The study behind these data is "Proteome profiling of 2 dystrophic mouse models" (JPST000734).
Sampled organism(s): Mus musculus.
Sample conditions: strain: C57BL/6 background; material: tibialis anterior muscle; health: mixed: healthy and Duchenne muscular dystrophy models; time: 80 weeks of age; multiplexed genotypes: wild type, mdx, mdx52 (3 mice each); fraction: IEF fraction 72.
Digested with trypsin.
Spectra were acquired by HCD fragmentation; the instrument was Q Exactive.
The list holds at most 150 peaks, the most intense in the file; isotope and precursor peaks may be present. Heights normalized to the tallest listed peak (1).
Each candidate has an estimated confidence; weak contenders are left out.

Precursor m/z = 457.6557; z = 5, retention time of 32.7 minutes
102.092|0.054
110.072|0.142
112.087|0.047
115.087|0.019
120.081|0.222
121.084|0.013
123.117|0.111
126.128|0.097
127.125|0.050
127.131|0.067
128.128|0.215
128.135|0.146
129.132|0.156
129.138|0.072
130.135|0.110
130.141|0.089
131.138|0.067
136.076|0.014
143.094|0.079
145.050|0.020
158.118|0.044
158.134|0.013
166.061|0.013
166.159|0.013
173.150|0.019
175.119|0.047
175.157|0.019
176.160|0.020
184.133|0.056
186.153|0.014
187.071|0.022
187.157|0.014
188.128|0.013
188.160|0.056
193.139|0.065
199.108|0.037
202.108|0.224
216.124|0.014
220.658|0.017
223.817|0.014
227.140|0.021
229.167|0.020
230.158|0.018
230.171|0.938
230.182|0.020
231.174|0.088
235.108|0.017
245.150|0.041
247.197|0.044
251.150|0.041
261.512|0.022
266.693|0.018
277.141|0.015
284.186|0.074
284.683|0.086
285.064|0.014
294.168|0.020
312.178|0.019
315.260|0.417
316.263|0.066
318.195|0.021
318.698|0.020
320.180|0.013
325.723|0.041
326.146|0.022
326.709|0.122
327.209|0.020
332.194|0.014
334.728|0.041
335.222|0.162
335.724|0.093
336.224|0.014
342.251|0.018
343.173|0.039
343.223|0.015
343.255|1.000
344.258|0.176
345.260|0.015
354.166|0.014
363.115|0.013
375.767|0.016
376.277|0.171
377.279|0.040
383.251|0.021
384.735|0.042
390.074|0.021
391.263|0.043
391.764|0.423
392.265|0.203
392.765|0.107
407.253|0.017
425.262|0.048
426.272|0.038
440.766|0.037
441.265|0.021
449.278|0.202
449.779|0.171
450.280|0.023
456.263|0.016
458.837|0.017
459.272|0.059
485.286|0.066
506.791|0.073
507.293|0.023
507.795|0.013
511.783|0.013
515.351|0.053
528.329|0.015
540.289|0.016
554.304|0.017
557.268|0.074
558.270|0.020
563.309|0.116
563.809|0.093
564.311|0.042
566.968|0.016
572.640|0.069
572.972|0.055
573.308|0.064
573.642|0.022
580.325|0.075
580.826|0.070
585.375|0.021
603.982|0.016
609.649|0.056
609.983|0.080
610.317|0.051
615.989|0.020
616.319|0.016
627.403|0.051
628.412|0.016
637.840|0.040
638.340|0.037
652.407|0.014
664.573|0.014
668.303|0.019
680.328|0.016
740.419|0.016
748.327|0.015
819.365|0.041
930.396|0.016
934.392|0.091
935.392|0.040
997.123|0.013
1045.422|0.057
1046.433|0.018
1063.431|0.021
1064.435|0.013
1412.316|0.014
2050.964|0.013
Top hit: (+229.16)-IPEGERVDFDDIHRK(+229.16)
Reliability: secure, 99%
Modifications: a TMT 6/10/11-plex tag on the N-terminus and a TMT 6/10/11-plex tag on K15
Chemical formula: C95[13C]8H164N26[15N]2O30
Calculated mass: 2283.2377 Da
Error: +1.9 ppm
Bond coverage: 10 of 14
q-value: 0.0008
Protein's organism: Mus musculus
Neutral mass: 2283.242 Da
Order not fixed by the main ion series: P2-E3, G4-V7
Matched peaks: 110.072 = immonium H, 112.087 = immonium R-NH3, 120.081 = immonium F, 121.084 = immonium F iso1, 126.128 = reporter ion, 127.125 = reporter ion, 127.131 = reporter ion, 128.128 = reporter ion, 128.135 = reporter ion, 129.132 = reporter ion, 129.138 = reporter ion, 130.135 = reporter ion, 130.141 = reporter ion, 131.138 = reporter ion, 187.071 = internal-EG, 223.817 = y3^3+, 230.171 = tag ion, 231.174 = tag ion iso1, 251.150 = internal-IH, 261.512 = y4^3+, 266.693 = y2^2+, 294.168 = internal-HR, 315.260 = a1, 316.263 = a1 iso1, 326.709 = y3-NH3^2+, 327.209 = y3-NH3^2+ iso1, 335.222 = y3^2+, 335.724 = y3^2+ iso1, 336.224 = y3^2+ iso2, 343.173 = internal-GER, 343.255 = b1, 344.258 = b1 iso1, 345.260 = b1 iso2, 376.277 = y1, 377.279 = y1 iso1, 383.251 = y4-NH3^2+, 391.764 = y4^2+, 392.265 = y4^2+ iso1, 392.765 = y4^2+ iso2, 407.253 = internal-IHR, 440.766 = y5-NH3^2+, 441.265 = y5-NH3^2+ iso1, 449.278 = y5^2+, 449.779 = y5^2+ iso1, 450.280 = y5^2+ iso2, 506.791 = y6^2+, 507.293 = y6^2+ iso1, 507.795 = y6^2+ iso2, 515.351 = y2-NH3, 554.304 = b8-H2O^2+, 563.309 = b8^2+, 563.809 = b8^2+ iso1, 564.311 = b8^2+ iso2, 572.640 = y12^3+, 572.972 = y12^3+ iso1, 573.308 = y12^3+ iso2, 573.642 = y12^3+ iso3, 580.325 = y7^2+, 580.826 = y7^2+ iso1, 637.840 = y8^2+, 638.340 = y8^2+ iso1, 652.407 = y3-NH3